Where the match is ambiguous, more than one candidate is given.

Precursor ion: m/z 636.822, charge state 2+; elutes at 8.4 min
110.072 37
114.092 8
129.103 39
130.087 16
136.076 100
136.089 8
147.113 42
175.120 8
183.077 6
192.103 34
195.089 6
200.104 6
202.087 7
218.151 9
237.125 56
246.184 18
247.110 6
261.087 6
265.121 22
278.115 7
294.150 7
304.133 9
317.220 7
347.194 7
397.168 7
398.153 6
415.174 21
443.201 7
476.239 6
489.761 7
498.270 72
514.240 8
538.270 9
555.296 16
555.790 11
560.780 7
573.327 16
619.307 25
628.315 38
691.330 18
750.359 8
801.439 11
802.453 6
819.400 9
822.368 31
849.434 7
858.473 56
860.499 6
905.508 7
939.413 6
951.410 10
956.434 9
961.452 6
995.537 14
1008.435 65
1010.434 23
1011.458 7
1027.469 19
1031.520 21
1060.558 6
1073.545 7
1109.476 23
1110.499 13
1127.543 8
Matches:
1. YNHGGELNAAVK, probability 99%
Modified residues: none | Bonds covered: 8 of 11
Peak identities:
110.072 37 H immonium
114.092 8 none
129.103 39 y1-H2O+
130.087 16 y1-NH3+
136.076 100 Y immonium
136.089 8 none
147.113 42 y1+
175.120 8 none
183.077 6 none
192.103 34 none
195.089 6 HG internal
200.104 6 none
202.087 7 none
218.151 9 none
237.125 56 none
246.184 18 y2+
247.110 6 none
261.087 6 b2-NH3+
265.121 22 none
278.115 7 b2+
294.150 7 none
304.133 9 none
317.220 7 y3+
347.194 7 none
397.168 7 b3-H2O+
398.153 6 b3-NH3+
415.174 21 b3+
443.201 7 b8++
476.239 6 none
489.761 7 y10-NH3++
498.270 72 y10++
514.240 8 b10++
538.270 9 none
555.296 16 y11++
555.790 11 none
560.780 7 none
573.327 16 none
619.307 25 none
628.315 38 p-NH3++
691.330 18 none
750.359 8 none
801.439 11 y8+
802.453 6 none
819.400 9 none
822.368 31 none
849.434 7 none
858.473 56 y9+
860.499 6 none
905.508 7 none
939.413 6 b9-NH3+
951.410 10 none
956.434 9 b9+
961.452 6 none
995.537 14 y10+
1008.435 65 none
1010.434 23 b10-NH3+
1011.458 7 none
1027.469 19 b10+
1031.520 21 none
1060.558 6 none
1073.545 7 none
1109.476 23 none
1110.499 13 none
1127.543 8 none
Apparently also in the isolation window: YTGEMNTEEAK/2 at m/z 636.78, with 218.151 y2+, 265.121 b2+, 347.194 y3+, 476.239 y4+, 691.330 y6+, 822.368 y7+, 951.410 y8+, 1008.435 y9+

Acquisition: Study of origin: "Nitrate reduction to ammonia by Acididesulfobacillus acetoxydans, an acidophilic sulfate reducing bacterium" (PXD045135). Source species: Acididesulfobacillus acetoxydans. Acididesulfobacillus acetoxydans, an acidophilic sulfate reducer, was grown with nitrate or sulfate as electron acceptor to find enzymes of dissimilatory nitrate reduction to ammonium. Comparative proteomics of four biological replicates per condition was performed. Sample details: strain: DSM 29876; material: cells; medium: anoxic basal medium with glycerol and yeast extract; time: mid-exponential phase; treatment: nitrate as electron acceptor (20 mM nitrate). Cleaved with trypsin. MS instrument: Orbitrap Exploris 480 | fragmentation: HCD.